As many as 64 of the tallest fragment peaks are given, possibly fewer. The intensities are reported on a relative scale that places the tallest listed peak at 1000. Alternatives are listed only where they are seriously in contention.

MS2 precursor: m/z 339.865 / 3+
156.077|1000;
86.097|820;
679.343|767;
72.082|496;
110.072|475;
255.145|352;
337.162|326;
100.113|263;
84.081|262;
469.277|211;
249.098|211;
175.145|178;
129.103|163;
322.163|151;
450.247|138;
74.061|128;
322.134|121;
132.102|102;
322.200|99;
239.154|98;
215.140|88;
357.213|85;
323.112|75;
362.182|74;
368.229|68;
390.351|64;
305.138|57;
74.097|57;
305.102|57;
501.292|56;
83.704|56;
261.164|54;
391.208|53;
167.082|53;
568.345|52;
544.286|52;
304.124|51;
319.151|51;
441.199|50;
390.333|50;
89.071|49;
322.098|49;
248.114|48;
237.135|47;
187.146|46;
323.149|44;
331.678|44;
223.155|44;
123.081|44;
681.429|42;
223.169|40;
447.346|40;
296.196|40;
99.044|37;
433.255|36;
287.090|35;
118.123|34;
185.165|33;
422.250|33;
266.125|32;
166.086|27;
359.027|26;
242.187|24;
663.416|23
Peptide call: AQHIVTIVH
Match probability: 99%
PTMs: none | Molecular formula: C46H76N14O12 | Intensity explained: 52% | Bond coverage: 6 of 8 | Protein match: Thyroid hormone receptor-associated protein 3 (THRAP3, Q9Y2W1) | Measured neutral mass: 1016.573 Da
Peaks accounted for:
156.077,y1
255.145,y2
368.229,y3
469.277,y4
568.345,y5
681.429,y6
337.162,b3
450.247,b4
237.135,y2-H2O
663.416,y6-H2O
319.151,b3-H2O
422.250,a4
187.146,TI-CO internal
215.140,TI internal
266.125,QH internal
72.082,imm(V)
74.061,imm(T)
86.097,imm(L/I)
110.072,imm(H)

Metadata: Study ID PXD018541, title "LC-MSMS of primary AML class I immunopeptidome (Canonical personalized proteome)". Organism: Homo sapiens. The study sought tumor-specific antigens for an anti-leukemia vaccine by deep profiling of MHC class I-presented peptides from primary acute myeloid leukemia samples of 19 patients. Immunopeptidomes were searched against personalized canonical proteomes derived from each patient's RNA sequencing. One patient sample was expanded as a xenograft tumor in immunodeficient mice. Enzyme: none (no digestion step). Spectra were acquired on Q Exactive HF.